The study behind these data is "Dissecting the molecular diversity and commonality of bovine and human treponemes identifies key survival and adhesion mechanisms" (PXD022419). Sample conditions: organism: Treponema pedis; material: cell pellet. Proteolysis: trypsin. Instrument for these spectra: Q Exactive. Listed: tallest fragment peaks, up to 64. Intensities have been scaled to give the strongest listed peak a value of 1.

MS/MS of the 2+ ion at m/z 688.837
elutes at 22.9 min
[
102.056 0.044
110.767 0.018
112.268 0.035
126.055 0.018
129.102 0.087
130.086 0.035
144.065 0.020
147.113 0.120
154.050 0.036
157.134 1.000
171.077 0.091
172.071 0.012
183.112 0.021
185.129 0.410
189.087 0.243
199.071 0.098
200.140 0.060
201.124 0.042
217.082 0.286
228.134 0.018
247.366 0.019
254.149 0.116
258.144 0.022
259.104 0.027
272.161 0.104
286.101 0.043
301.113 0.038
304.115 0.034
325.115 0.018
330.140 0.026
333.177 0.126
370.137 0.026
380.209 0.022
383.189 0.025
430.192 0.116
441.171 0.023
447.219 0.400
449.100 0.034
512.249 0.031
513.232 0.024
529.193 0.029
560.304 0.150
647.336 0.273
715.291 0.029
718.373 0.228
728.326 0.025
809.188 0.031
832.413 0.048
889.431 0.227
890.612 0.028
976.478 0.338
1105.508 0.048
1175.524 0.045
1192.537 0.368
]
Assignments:
102.06,immonium E
129.10,y1-H2O
130.09,y1-NH3
147.11,y1
157.13,a2
172.07,internal GN
183.11,internal LS-H2O
185.13,b2
189.09,internal SE-CO
199.07,internal SE-H2O
200.14,internal IN-CO
201.12,internal LS
217.08,internal SE
228.13,internal IN
254.15,b3-H2O
258.14,y2-H2O
259.10,internal SGN
272.16,b3
286.10,internal SES-H2O
301.11,internal NGE
304.12,internal SES
330.14,internal SGNA
333.18,y3
383.19,b4-H2O
430.19,y4-NH3
447.22,y4
560.30,y5
647.34,y6
718.37,y7
832.41,y8
889.43,y9
976.48,y10
1105.51,y11
1175.52,y12-NH3
1192.54,y12
Call: ALSESGNASINGEK, probability 0.99
Elemental formula: C55H93N17O24 | Intensity explained: 90% | Bonds covered: 11 of 13 | Source protein: Uncharacterized protein (TPE_2797, S6A9B2) | Protein positions: 20-33 | Precursor neutral mass: 1375.659 Da | Stretches of unproven order: A1-L2, G12-E13